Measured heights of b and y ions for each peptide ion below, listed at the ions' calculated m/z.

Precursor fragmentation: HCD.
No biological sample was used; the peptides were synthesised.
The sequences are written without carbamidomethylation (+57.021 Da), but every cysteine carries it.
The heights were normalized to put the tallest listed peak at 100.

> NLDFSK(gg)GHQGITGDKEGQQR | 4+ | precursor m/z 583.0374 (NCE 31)
	175.119 (I=2.0) (y1)
	228.134 (I=21.0) (b2)
	343.161 (I=6.0) (b3)
	373.201 (I=5.0) (y6++)
	430.715 (I=1.0) (y7++)
	459.225 (I=4.0) (y8++)
	485.243 (I=2.0) (y13+++)
	488.258 (I=10.0) (y4)
	504.250 (I=6.0) (y14+++)
	509.749 (I=9.0) (y9++)
	566.291 (I=3.0) (y10++)
	584.963 (I=10.0) (y15+++)
	594.802 (I=11.0) (y11++)
	613.973 (I=32.0) (y16+++)
	614.631 (I=16.0) (b16+++)
	617.300 (I=11.0) (y5)
	658.831 (I=7.0) (y12++)
	662.996 (I=39.0) (y17+++)
	676.324 (I=1.0) (b18+++)
	701.339 (I=100.0) (y18+++)
	727.361 (I=7.0) (y13++)
	739.033 (I=8.0) (y19+++)
	745.395 (I=4.0) (y6)
	755.871 (I=25.0) (y14++)
	860.422 (I=2.0) (y7)
	876.940 (I=4.0) (y15++)
	917.444 (I=4.0) (y8)
	920.456 (I=8.0) (y16++)
	921.442 (I=3.0) (b16++)
	1018.491 (I=4.0) (y9)

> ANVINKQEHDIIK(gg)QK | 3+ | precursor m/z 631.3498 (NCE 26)
	147.113 (I=3.0) (y1)
	186.087 (I=46.0) (b2)
	275.171 (I=4.0) (y2)
	285.156 (I=26.0) (b3)
	398.240 (I=5.0) (b4)
	498.285 (I=12.0) (y7++)
	512.283 (I=2.0) (b5)
	517.309 (I=9.0) (y3)
	517.773 (I=15.0) (b9++)
	562.807 (I=2.0) (y8++)
	575.286 (I=24.0) (b10++)
	630.393 (I=16.0) (y4)
	688.370 (I=4.0) (b12++)
	690.883 (I=11.0) (y10++)
	743.477 (I=13.0) (y5)
	747.905 (I=56.0) (y11++)
	804.447 (I=100.0) (y12++)
	809.439 (I=9.0) (b13++)
	853.981 (I=40.0) (y13++)
	858.504 (I=16.0) (y6)
	873.468 (I=8.0) (b14++)
	897.479 (I=6.0) (b8)
	911.003 (I=4.0) (y14++)
	995.563 (I=3.0) (y7)

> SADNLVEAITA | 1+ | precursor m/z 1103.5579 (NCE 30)
	159.076 (I=16.0) (b2)
	388.146 (I=40.0) (b4)
	501.230 (I=100.0) (b5)
	600.299 (I=32.0) (b6)
	729.341 (I=26.0) (b7)
	800.378 (I=51.0) (b8)

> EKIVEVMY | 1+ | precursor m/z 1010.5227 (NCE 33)
	182.081 (I=3.0) (y1)
	258.145 (I=64.0) (b2)
	313.122 (I=22.0) (y2)
	371.229 (I=100.0) (b3)
	412.190 (I=4.0) (y3)
	470.297 (I=59.0) (b4)
	599.340 (I=56.0) (b5)
	698.408 (I=52.0) (b6)
	829.449 (I=25.0) (b7)

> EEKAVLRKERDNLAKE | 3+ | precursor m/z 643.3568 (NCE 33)
	148.060 (I=68.4) (y1)
	259.092 (I=15.8) (b2)
	276.155 (I=57.9) (y2)
	347.193 (I=10.5) (y3)
	574.320 (I=10.5) (y5)
	620.362 (I=10.5) (b10++)
	629.847 (I=5.3) (y10++)
	677.875 (I=21.1) (b11++)
	686.389 (I=15.8) (y11++)
	734.897 (I=5.3) (b12++)
	735.923 (I=31.6) (y12++)
	771.442 (I=100.0) (y13++)
	791.439 (I=10.5) (b13++)
	826.478 (I=21.1) (b7)
	826.958 (I=84.2) (b14++)
	835.489 (I=94.7) (y14++)
	891.005 (I=52.6) (b15++)
	900.010 (I=15.8) (y15++)

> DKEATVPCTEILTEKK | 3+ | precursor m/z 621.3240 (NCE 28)
	147.113 (I=7.2) (y1)
	244.129 (I=10.1) (b2)
	275.208 (I=10.1) (y2)
	366.237 (I=2.9) (y6++)
	371.193 (I=1.4) (b7++)
	373.172 (I=7.2) (b3)
	404.250 (I=2.9) (y3)
	444.209 (I=5.8) (b4)
	481.282 (I=1.4) (y8++)
	505.298 (I=10.1) (y4)
	545.257 (I=7.2) (b5)
	609.824 (I=100.0) (y10++)
	618.382 (I=17.4) (y5)
	644.325 (I=36.2) (b6)
	659.358 (I=7.2) (y11++)
	709.882 (I=2.9) (y12++)
	731.466 (I=11.6) (y6)
	741.378 (I=1.4) (b7)
	745.400 (I=10.1) (y13++)
	809.921 (I=15.9) (y14++)
	860.509 (I=11.6) (y7)
	901.408 (I=1.4) (b8)
	961.556 (I=14.5) (y8)
	1002.456 (I=1.4) (b9)
	1121.587 (I=4.3) (y9)
	1131.499 (I=5.8) (b10)
	1218.640 (I=18.8) (y10)

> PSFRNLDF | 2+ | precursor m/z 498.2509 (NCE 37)
	166.086 (I=47.0) (y1)
	185.092 (I=10.0) (b2)
	281.113 (I=6.0) (y2)
	301.656 (I=6.0) (b5++)
	358.198 (I=2.0) (b6++)
	415.711 (I=11.0) (b7++)
	488.262 (I=5.0) (b4)
	602.305 (I=21.0) (b5)
	664.341 (I=13.0) (y5)
	715.389 (I=7.0) (b6)
	811.410 (I=28.0) (y6)
	830.416 (I=24.0) (b7)
	898.442 (I=100.0) (y7)

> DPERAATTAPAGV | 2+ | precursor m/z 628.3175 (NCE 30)
	118.086 (I=3.0) (y1)
	175.108 (I=11.0) (y2)
	246.145 (I=7.0) (y3)
	343.198 (I=94.0) (y4)
	414.235 (I=9.0) (y5)
	457.222 (I=8.0) (b9++)
	505.749 (I=4.0) (b10++)
	515.282 (I=3.0) (y6)
	541.267 (I=4.0) (b11++)
	569.778 (I=4.0) (b12++)
	640.305 (I=6.0) (b6)
	741.353 (I=4.0) (b7)
	842.400 (I=12.0) (b8)
	913.437 (I=100.0) (b9)
	1081.527 (I=10.0) (b11)
	1138.549 (I=6.0) (b12)

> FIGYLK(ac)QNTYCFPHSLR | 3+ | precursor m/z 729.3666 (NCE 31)
	175.119 (I=31.0) (y1)
	256.651 (I=5.0) (y4++)
	261.160 (I=22.0) (b2)
	288.203 (I=22.0) (y2)
	305.177 (I=7.0) (y5++)
	318.181 (I=31.0) (b3)
	375.235 (I=10.0) (y3)
	481.245 (I=8.0) (b4)
	512.294 (I=7.0) (y4)
	540.258 (I=7.0) (y8++)
	609.347 (I=100.0) (y5)
	756.415 (I=39.0) (y6)
	796.886 (I=31.0) (y12++)
	916.446 (I=64.0) (y7)
	963.470 (I=24.0) (y15++)
	1079.509 (I=47.0) (y8)
	1180.557 (I=27.0) (y9)
	1294.600 (I=56.0) (y10)
	1422.658 (I=34.0) (y11)

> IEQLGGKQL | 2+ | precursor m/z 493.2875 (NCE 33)
	132.102 (I=11.7) (y1)
	243.134 (I=100.0) (b2)
	251.653 (I=1.1) (y5++)
	260.160 (I=23.4) (y2)
	308.195 (I=2.1) (y6++)
	371.193 (I=85.1) (b3)
	388.255 (I=13.8) (y3)
	445.277 (I=13.8) (y4)
	502.298 (I=69.1) (y5)
	541.298 (I=1.1) (b5)
	615.382 (I=35.1) (y6)
	726.414 (I=34.0) (b7)
	743.441 (I=12.8) (y7)
	854.473 (I=9.6) (b8)
	872.484 (I=13.8) (y8)